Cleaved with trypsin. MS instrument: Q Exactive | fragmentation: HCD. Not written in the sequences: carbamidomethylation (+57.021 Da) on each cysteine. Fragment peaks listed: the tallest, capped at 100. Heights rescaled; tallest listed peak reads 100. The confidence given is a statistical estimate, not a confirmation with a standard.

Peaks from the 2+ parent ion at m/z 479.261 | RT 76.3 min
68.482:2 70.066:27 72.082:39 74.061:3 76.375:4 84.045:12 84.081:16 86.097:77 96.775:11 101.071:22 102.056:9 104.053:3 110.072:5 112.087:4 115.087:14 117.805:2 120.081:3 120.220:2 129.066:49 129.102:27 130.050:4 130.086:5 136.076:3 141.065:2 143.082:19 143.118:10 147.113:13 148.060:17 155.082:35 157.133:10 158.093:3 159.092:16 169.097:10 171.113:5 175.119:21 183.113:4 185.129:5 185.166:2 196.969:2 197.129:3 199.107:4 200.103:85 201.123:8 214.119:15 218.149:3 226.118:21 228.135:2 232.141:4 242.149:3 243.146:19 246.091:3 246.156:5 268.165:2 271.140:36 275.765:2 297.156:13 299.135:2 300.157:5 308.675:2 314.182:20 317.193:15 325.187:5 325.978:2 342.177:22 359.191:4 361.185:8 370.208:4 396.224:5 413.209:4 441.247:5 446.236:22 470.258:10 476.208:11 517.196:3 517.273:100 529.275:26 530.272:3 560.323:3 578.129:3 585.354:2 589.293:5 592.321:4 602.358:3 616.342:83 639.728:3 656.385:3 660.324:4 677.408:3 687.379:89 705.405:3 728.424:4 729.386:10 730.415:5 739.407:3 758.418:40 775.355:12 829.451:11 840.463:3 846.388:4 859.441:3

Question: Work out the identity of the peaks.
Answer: V immonium at 72.08, E-H2O immonium at 84.05, Q immonium at 101.07, E immonium at 102.06, R-NH3 immonium at 112.09, int. AA-CO at 115.09, int. AA at 143.08, int. AV-CO at 143.12, y1-NH3 at 158.09, int. AV at 171.11, y1 at 175.12, b2 at 200.10, int. AAV at 242.15, a3 at 243.15, y2 at 246.16, b3 at 271.14, y6-NH3^2 at 300.16, y6^2 at 308.68, a4 at 314.18, y3 at 317.19, b4 at 342.18, int. QAAV at 370.21, b5 at 441.25, y4 at 446.24, precursor-H2O^2 at 470.26, y5 at 517.27, y6 at 616.34, y7 at 687.38, y8 at 758.42

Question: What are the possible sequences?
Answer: {"AQAAVAEAAR": "99%"}

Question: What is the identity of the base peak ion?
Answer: m/z 517.273 is due to y5, that is, the last 5 residues (AEAAR), charge 1+.

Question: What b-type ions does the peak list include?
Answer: b2, b3, b4 and b5.

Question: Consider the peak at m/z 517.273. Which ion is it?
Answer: Ion: y5. m/z: 517.273. Corresponds to the last 5 residues (AEAAR), charge 1+.

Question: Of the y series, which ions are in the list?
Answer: y1, y2, y3, y4, y5, y6, y7 and y8.